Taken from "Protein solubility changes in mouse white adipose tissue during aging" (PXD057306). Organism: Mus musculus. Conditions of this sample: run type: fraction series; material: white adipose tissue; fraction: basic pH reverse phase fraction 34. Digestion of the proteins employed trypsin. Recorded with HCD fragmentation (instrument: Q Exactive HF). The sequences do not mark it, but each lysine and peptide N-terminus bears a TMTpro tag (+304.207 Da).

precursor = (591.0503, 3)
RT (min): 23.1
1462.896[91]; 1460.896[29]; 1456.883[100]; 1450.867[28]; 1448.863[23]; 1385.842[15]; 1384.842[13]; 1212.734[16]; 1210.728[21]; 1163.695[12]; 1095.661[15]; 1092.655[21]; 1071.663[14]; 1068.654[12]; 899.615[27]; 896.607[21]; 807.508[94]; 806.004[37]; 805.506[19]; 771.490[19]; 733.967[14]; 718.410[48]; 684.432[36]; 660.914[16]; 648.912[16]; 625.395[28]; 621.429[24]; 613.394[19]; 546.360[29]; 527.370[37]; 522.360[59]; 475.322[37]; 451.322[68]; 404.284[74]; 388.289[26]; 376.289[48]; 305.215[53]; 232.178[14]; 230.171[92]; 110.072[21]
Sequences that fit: {"VAAGDKVAK": "almost certain, 99%"}
Mods: only the fixed ones
Elemental formula: C61[13C]21H142N14[15N]6O21
Calculated mass: 1770.1185 Da
Precursor error: +6.0 ppm
Share of listed intensity explained: 43%
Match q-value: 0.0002
Matched peaks: 305.215 = intact tag, 376.289 = a1, 404.284 = b1, 451.322 = y1, 475.322 = b2, 522.360 = y2, 527.370 = y4²⁺, 546.360 = b3, 613.394 = y6²⁺, 621.429 = y3, 625.395 = b7²⁺, 648.912 = y7²⁺, 660.914 = b8²⁺, 684.432 = y8²⁺, 718.410 = b5